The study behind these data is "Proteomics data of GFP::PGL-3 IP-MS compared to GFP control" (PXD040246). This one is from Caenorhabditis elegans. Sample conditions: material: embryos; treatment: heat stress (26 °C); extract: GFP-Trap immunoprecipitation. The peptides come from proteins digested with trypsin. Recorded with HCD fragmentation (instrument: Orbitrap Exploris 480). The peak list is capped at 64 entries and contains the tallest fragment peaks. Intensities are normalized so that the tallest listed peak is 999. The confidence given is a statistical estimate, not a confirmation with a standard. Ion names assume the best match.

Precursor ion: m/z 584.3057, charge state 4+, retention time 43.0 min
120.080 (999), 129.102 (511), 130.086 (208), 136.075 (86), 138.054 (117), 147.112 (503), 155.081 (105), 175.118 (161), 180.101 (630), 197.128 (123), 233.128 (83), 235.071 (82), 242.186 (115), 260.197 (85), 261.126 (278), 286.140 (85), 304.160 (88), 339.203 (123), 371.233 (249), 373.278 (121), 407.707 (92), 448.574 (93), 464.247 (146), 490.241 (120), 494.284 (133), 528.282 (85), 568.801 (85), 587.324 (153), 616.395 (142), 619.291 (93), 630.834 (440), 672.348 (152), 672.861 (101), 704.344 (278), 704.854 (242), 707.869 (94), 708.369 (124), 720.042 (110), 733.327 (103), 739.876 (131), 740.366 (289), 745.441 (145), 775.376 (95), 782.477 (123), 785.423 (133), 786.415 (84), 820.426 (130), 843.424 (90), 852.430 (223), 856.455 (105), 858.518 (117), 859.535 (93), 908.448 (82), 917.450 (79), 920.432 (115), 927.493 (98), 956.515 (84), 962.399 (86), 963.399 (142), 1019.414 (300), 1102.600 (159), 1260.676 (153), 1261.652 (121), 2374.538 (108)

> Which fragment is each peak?
129.10 y1-H2O
147.11 y1
630.83 y11^2
261.13 b2
704.34 y12^2
852.43 y16^2
130.09 y1-NH3
1102.60 y9
587.32 y10^2
1260.68 y11
672.35 y12-CH4SO^2
464.25 b9^2
745.44 y6
616.40 y5
494.28 y8^2
785.42 b7
739.88 y13^2
820.43 y16-CH4SO^2
708.37 y13-CH4SO^2 iso1
197.13 b2-CH4SO
373.28 y3
858.52 y7
242.19 y2-H2O
856.46 b8
927.49 b9
775.38 y14^2
707.87 y13-CH4SO^2
843.42 y16-H2O^2
260.20 y2
233.13 a2
908.45 y17-NH3^2

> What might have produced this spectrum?
1. LM(ox)LKEPGAAM(ox)SADELEKDLIK | 99%

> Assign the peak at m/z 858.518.
m/z 858.518 represents y7, namely the last 7 residues (LEKDLIK), charge 1+.

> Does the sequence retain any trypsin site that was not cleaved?
No cut occurred after K4 and K17, so the count is 2.

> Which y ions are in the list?
y1, y2, y3, y5, y6, y7, y8, y9, y10, y11, y12, y13, y14 and y16.

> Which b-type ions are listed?
b2, b7, b8 and b9.